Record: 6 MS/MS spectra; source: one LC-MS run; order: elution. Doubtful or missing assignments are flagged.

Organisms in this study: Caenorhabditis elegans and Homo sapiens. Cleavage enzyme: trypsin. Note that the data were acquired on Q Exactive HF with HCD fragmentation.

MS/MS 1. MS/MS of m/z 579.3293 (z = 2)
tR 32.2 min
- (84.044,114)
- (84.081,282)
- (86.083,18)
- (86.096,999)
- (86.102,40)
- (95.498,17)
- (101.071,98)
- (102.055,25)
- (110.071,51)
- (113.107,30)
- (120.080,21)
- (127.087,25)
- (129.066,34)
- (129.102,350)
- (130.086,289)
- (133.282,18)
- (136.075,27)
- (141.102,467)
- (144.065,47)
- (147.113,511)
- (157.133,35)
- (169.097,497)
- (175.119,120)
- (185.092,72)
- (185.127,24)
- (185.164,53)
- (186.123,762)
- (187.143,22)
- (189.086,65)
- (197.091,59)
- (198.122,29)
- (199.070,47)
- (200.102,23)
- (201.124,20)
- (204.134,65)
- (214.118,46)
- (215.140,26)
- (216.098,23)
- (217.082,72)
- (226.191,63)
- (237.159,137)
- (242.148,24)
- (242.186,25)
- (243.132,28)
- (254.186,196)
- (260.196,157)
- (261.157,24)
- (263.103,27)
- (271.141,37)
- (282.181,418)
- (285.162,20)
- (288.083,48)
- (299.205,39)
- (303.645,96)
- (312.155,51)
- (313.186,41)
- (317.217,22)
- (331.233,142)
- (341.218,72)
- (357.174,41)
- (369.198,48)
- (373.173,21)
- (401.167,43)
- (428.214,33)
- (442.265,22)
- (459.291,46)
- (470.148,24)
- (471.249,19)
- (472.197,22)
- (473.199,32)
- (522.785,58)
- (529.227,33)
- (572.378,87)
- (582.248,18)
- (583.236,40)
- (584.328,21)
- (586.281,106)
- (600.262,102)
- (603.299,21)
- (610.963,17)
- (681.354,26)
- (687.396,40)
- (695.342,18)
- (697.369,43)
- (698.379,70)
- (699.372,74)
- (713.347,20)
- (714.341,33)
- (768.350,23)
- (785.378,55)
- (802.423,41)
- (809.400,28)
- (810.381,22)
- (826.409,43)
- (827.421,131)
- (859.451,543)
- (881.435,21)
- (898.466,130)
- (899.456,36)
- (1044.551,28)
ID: LK(cam)GDDLQAIK - 0.75
Fragment annotation:
84.044	Q-NH3 immonium
84.081	K-NH3 immonium
86.096	L/I immonium
101.071	Q immonium
129.102	y(1)-H2O
130.086	y(1)-NH3
147.113	y(1)
157.133	int. AI-CO
185.127	int. AI
200.102	int. QA
242.148	int. LQ
242.186	y(2)-H2O
260.196	y(2)
282.181	b(2)-NH3
288.083	int. GDD
299.205	b(2)
313.186	int. LQA
331.233	y(3)
357.174	int. DLQ
401.167	int. GDDL
428.214	int. DLQA
442.265	y(4)-NH3
459.291	y(4)
471.249	b(4)
473.199	int. K(cam)GDD
522.785	y(9)++
572.378	y(5)
586.281	b(5)
681.354	b(6)-H2O
687.396	y(6)
699.372	b(6)
802.423	y(7)
809.400	b(7)-H2O
827.421	b(7)
859.451	y(8)
881.435	b(8)-NH3
898.466	b(8)
1044.551	y(9)

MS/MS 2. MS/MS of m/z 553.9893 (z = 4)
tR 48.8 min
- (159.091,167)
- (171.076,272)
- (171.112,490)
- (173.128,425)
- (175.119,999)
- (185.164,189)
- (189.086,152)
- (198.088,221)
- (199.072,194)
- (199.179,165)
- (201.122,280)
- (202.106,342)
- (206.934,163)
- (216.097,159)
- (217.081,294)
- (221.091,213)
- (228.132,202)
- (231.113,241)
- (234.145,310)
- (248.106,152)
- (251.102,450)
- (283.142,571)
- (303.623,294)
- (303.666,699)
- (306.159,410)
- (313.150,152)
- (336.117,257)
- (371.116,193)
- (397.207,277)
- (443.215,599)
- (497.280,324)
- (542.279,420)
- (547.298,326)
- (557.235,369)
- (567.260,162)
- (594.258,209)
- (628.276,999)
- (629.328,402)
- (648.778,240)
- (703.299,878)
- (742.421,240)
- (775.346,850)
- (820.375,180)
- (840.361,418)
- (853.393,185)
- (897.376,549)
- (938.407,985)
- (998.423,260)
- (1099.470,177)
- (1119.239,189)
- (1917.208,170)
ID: not identified

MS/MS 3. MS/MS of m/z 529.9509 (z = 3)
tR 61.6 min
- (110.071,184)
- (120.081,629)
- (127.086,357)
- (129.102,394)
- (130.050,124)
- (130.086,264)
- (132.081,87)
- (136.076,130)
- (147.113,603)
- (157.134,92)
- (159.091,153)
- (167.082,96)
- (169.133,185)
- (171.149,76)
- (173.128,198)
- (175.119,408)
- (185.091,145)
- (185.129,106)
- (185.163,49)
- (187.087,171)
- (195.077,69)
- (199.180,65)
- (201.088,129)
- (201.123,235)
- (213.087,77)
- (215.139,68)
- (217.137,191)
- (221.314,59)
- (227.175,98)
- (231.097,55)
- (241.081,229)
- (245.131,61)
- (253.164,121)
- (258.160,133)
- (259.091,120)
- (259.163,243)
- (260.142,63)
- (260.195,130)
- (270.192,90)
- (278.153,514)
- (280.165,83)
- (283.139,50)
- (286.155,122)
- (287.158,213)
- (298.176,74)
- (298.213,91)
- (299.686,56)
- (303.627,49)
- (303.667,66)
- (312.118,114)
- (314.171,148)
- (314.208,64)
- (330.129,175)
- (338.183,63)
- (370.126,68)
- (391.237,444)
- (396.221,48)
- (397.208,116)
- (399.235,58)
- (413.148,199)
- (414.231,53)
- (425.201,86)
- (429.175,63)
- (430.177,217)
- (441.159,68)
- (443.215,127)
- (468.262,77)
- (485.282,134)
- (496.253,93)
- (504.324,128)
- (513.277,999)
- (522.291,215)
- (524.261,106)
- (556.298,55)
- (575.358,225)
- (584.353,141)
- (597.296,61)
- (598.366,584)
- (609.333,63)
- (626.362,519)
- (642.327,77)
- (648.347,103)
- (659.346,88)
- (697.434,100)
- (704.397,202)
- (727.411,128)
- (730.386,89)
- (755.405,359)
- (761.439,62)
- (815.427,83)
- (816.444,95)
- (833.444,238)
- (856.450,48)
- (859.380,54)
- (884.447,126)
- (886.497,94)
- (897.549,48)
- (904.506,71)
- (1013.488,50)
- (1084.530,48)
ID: LRENLEEEAIIMK - 0.99
PTMs: none
Calculated monoisotopic mass: 1586.8338 Da
Protein match: NADH dehydrogenase [ubiquinone] 1 alpha subcomplex subunit 13 (NDUFA13, Q9P0J0)
Protein positions: 87-99
Taxon: Homo sapiens
Order not fixed by the main ion series: L1-R2
Fragment annotation:
127.086	b(2)-NH3++
129.102	y(1)-H2O
130.086	y(1)-NH3
147.113	y(1)
253.164	b(2)-NH3
260.142	y(2)-H2O
270.192	b(2)
278.153	y(2)
298.213	int. AII
312.118	int. EEA-H2O
314.171	int. EAI
330.129	int. EEA
391.237	y(3)
397.208	y(10)+++
399.235	b(3)
443.215	int. EEAI
485.282	a(4)
496.253	b(4)-NH3
504.324	y(4)
513.277	b(4)
575.358	y(5)
598.366	a(5)
609.333	b(5)-NH3
626.362	b(5)
704.397	y(6)
727.411	a(6)
755.405	b(6)
815.427	y(7)-H2O
833.444	y(7)
856.450	a(7)
884.447	b(7)
1013.488	b(8)
1084.530	b(9)

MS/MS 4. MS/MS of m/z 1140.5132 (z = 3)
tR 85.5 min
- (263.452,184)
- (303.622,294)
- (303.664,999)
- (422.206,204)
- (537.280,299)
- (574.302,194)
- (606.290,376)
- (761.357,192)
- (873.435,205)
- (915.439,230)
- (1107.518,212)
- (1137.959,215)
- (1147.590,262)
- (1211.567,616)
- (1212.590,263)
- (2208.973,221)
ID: KVTGNEMLGLEEGDLEDDFDPAQHDQLM(ox)QK at M+1 - 0.55 / KVTGN(deam)EMLGLEEGDLEDDFDPAQHDQLM(ox)QK - 0.05
The extra dalton could be deamidation or an isotope peak.
Fragment annotation, taking the likeliest candidate:
422.206	y(3)
606.290	y(10)++
761.357	y(6)-NH3
873.435	b(8)
915.439	y(7)
1211.567	y(10)

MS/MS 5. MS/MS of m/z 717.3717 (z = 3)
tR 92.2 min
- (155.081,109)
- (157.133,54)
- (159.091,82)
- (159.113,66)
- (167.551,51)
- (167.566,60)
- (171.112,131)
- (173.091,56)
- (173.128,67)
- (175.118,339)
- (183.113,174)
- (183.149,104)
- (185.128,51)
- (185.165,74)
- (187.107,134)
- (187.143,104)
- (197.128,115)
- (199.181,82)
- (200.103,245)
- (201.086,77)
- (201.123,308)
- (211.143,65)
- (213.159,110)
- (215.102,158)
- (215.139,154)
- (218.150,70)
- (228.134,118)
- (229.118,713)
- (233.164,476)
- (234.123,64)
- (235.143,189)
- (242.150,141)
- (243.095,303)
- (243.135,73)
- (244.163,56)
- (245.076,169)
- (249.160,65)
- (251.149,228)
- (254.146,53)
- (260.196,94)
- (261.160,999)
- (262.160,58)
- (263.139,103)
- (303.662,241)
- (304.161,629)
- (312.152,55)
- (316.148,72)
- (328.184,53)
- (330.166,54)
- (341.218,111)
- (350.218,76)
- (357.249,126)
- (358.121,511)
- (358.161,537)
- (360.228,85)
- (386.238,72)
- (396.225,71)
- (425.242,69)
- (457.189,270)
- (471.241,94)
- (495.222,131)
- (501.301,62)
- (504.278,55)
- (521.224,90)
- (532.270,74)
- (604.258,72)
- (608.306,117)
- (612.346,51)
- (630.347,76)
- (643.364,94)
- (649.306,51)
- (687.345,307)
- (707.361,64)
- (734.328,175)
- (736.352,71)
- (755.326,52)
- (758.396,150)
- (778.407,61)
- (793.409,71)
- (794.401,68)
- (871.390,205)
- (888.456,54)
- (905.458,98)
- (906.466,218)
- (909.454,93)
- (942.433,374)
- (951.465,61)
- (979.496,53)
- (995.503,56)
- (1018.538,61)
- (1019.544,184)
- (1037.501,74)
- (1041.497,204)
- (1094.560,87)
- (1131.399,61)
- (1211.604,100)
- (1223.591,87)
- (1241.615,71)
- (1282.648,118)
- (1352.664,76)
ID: QIVQKMEAELERYLNER at M+1 - 0.15 / AGAASLDVIQEVEYVKEEAK at M+1 - 0.10 / QIVQKMEAELERYLN(deam)ER - 0.05
Fragment annotation, taking the likeliest candidate:
175.118	y(1)
242.150	b(2)
304.161	y(2)
341.218	b(3)
979.496	y(7)
1282.648	b(11)-NH3

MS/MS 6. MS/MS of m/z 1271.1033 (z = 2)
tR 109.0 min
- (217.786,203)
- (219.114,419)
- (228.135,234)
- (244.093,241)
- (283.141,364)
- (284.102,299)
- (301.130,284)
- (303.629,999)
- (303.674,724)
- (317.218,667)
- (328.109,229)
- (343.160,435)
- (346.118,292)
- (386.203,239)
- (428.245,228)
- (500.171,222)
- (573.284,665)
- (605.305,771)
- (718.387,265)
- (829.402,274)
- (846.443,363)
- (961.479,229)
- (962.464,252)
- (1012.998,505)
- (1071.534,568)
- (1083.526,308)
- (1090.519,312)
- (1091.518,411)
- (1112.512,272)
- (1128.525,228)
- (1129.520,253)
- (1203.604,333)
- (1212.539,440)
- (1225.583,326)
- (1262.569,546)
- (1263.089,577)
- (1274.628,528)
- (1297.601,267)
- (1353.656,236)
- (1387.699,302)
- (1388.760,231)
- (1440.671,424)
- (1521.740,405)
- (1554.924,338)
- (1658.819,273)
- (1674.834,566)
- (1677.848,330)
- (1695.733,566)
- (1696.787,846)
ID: WNTDNTLGTEIAIEDQIC(cam)QGLK plus a sodium ion in place of a proton (+21.982 Da), site not determined - 0.90
Protein match: Non-selective voltage-gated ion channel VDAC2 (VDAC2, P45880)
Protein positions: 86-107
Taxon: Homo sapiens
Fragment annotation:
244.093	int. DQ
284.102	b(2)-NH3
301.130	b(2)
317.218	y(3)
346.118	int. C(cam)QG
386.203	int. NTLG
428.245	y(4)-NH3
500.171	b(4)-NH3
605.305	y(5)
718.387	y(6)
846.443	y(7)
961.479	y(8)
1012.998	y(18)++
1090.519	y(9)
1091.518	y(9) isotope
1112.512	y(20)-NH3++
1203.604	y(10)
1262.569	precursor-NH3++
1274.628	y(11)
1387.699	y(12)
1521.740	y(13)-NH3
1695.733	b(15)
1696.787	y(15)